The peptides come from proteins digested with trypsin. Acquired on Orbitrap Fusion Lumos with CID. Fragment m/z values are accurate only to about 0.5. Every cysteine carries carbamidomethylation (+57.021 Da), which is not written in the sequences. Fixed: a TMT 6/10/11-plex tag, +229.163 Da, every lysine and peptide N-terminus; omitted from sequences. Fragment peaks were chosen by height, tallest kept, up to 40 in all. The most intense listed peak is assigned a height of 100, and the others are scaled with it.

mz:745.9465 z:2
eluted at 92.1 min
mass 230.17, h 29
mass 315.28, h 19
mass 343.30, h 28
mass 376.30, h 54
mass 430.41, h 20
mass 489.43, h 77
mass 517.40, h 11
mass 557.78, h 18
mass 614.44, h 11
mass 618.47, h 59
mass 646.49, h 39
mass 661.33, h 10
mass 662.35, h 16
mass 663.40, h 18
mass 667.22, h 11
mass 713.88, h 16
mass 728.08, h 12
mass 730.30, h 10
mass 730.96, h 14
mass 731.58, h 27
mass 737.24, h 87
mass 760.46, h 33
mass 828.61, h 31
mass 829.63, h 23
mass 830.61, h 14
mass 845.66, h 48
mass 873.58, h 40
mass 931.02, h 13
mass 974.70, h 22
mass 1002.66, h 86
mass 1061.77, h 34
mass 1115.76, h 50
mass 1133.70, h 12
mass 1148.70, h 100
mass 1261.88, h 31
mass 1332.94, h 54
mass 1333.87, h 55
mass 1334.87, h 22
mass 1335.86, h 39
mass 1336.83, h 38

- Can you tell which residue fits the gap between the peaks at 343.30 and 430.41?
  It works out to 87.11, which fits serine (S) (residue mass 87.03).

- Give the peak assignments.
  315.28: a1, 343.30: b1, 376.30: y1, 430.41: b2, 489.43: y2 or a3, 517.40: b3, 618.47: y3, 646.49: b4, 731.58: y4, 737.24: parent-H2O++, 760.46: b5, 828.61: y5-NH3, 845.66: y5, 873.58: b6, 974.70: y6, 1002.66: b7, 1061.77: y7, 1115.76: b8, 1148.70: y8

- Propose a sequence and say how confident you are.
  LSSENIELK, 99%

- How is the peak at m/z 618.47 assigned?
  The identity of the m/z 618.47 peak is y3: the last 3 residues (ELK), charge 1+.

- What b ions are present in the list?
  b1, b2, b3, b4, b5, b6, b7 and b8.

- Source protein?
  Centrosomal protein of 290 kDa (CEP290, O15078), residues 2068 to 2076.

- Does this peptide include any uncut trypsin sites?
  None present.